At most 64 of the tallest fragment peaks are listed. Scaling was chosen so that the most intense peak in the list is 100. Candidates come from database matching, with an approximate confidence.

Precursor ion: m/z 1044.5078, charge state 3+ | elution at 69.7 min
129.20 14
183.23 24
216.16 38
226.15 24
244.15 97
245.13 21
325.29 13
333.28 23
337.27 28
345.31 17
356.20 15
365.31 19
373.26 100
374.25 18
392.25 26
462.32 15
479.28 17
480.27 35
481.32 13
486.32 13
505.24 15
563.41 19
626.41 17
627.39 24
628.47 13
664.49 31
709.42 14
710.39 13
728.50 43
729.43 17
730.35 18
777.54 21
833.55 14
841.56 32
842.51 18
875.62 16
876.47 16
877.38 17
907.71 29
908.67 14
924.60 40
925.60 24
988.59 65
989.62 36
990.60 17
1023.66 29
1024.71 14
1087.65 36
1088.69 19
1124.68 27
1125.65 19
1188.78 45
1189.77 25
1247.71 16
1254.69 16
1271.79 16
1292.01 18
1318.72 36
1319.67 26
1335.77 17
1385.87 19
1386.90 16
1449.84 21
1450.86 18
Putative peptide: NEEIDEM(+15.99)IKEAPGPINFTVFLTM(+15.99)FGEK
Match confidence: almost certain
Other possibilities: nothing close
Modified residues: oxidation on M7 and oxidation on M23
Chemical formula: C140H215N31O46S2
Precursor mass error: +4.4 ppm
Share of listed intensity explained: 63%
Bonds covered: 17 of 26
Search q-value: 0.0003
Species: Homo sapiens
Neutral mass: 3130.502 Da
Order not fixed by the main ion series: N1-E2, D5-E6, I8-E10, P12-I15, G25-K27
Fragment matches:
129.20 14 y1-H2O+
183.23 24 unassigned
216.16 38 a2+
226.15 24 b2-H2O+
244.15 97 b2+
245.13 21 unassigned
325.29 13 unassigned
333.28 23 y3+
337.27 28 unassigned
345.31 17 a3+
356.20 15 b3-NH3+
365.31 19 unassigned
373.26 100 b3+
374.25 18 b3+ 13C
392.25 26 unassigned
462.32 15 y4-H2O+
479.28 17 unassigned
480.27 35 y4+
481.32 13 y4+ 13C
486.32 13 b4+
505.24 15 unassigned
563.41 19 unassigned
626.41 17 unassigned
627.39 24 y5+
628.47 13 y5+ 13C
664.49 31 unassigned
709.42 14 unassigned
710.39 13 unassigned
728.50 43 y6+
729.43 17 y6+ 13C
730.35 18 b6+
777.54 21 unassigned
833.55 14 unassigned
841.56 32 y7+
842.51 18 y7+ 13C
875.62 16 unassigned
876.47 16 unassigned
877.38 17 b7+
907.71 29 y16++
908.67 14 unassigned
924.60 40 unassigned
925.60 24 unassigned
988.59 65 y8+
989.62 36 y8+ 13C
990.60 17 unassigned
1023.66 29 unassigned
1024.71 14 unassigned
1087.65 36 y9+
1088.69 19 y9+ 13C
1124.68 27 unassigned
1125.65 19 unassigned
1188.78 45 y10+
1189.77 25 y10+ 13C
1247.71 16 b10+
1254.69 16 unassigned
1271.79 16 unassigned
1292.01 18 unassigned
1318.72 36 b11+
1319.67 26 b11+ 13C
1335.77 17 y11+
1385.87 19 unassigned
1386.90 16 unassigned
1449.84 21 y12+
1450.86 18 y12+ 13C

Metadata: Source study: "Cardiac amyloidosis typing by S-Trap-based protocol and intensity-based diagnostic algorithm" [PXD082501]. The sample originates from Homo sapiens. Conditions of this sample: material: endomyocardial biopsy, amyloid-rich microdissected area; clinical group: cardiac amyloidosis; extract: S-Trap tryptic digest. Enzymatic digestion was performed using trypsin. Which instrument and fragmentation? Orbitrap Fusion and HCD. Fragment tolerance: 0.5 m/z.